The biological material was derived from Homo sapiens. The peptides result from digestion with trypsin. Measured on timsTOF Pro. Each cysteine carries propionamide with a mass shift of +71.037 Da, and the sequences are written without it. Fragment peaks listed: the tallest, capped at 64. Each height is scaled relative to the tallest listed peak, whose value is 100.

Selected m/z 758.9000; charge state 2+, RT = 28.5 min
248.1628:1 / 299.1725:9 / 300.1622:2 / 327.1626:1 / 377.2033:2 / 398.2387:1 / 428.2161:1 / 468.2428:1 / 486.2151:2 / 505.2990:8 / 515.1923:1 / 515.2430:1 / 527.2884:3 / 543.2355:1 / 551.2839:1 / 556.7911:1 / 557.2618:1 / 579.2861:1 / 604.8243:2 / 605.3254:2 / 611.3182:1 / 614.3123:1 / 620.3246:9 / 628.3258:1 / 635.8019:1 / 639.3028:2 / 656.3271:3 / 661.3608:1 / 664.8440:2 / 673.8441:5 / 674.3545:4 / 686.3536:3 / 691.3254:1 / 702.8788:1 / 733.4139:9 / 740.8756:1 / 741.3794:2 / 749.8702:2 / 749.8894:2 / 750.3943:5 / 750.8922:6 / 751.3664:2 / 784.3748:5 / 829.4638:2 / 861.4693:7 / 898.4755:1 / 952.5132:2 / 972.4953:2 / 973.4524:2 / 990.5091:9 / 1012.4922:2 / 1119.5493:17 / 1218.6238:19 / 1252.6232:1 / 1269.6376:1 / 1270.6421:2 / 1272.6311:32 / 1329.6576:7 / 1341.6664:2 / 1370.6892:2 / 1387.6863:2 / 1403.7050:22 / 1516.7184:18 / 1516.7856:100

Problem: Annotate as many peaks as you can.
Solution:
248.1628 y2
299.1725 b3
377.2033 y3
398.2387 b4
505.2990 y4
527.2884 b5
551.2839 y9-H2O++
620.3246 y5
639.3028 b6-NH3
656.3271 b6
664.8440 y11-H2O++
673.8441 y11++
733.4139 y6
749.8894 precursor-H2O++
750.3943 precursor-NH3++
750.8922 precursor-NH3++ M+1
784.3748 b7
861.4693 y7
972.4953 y8-H2O
990.5091 y8
1012.4922 b9
1119.5493 y9
1218.6238 y10
1252.6232 b11-NH3
1269.6376 b11
1270.6421 b11 M+1
1329.6576 y11-NH3
1370.6892 b12
1403.7050 y12
1516.7856 precursor

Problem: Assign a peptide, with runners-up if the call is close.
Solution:
1) IGQVEEQIDKETK | 99%

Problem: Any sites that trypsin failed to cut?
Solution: 1, C-terminal to K10.